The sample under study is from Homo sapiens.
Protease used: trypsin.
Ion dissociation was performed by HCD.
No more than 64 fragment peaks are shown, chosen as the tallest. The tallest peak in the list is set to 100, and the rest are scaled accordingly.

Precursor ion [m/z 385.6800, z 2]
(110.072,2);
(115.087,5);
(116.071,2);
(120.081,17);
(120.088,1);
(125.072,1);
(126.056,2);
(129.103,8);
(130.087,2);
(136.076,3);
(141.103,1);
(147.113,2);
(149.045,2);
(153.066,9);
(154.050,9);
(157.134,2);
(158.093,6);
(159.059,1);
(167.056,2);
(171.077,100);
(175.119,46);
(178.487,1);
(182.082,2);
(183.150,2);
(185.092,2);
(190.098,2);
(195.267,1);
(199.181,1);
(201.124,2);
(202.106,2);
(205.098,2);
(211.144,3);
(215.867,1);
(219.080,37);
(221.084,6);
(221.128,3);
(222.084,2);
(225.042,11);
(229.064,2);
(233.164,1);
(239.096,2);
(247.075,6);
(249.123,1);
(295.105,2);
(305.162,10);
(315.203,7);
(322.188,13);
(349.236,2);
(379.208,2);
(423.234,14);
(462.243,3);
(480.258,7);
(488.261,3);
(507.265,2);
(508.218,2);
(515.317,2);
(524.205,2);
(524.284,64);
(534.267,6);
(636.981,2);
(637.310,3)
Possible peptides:
* DMTTFR - good, 90%
PTMs: none | Error: +3.3 ppm | Backbone bonds with an ion: 4 of 5 | Source protein: [Pyruvate dehydrogenase (acetyl-transferring)] kinase isozyme 1, mitochondrial (PDK1, Q15118) | Taxon: Homo sapiens
Identified fragments: 120.081 (F immonium); 158.093 (y1-NH3); 175.119 (y1); 219.080 (a2); 221.128 (int(TF-CO)); 229.064 (b2-H2O); 247.075 (b2); 249.123 (int(TF)); 305.162 (y2-NH3); 322.188 (y2); 423.234 (y3); 524.284 (y4); 637.310 (y5-H2O)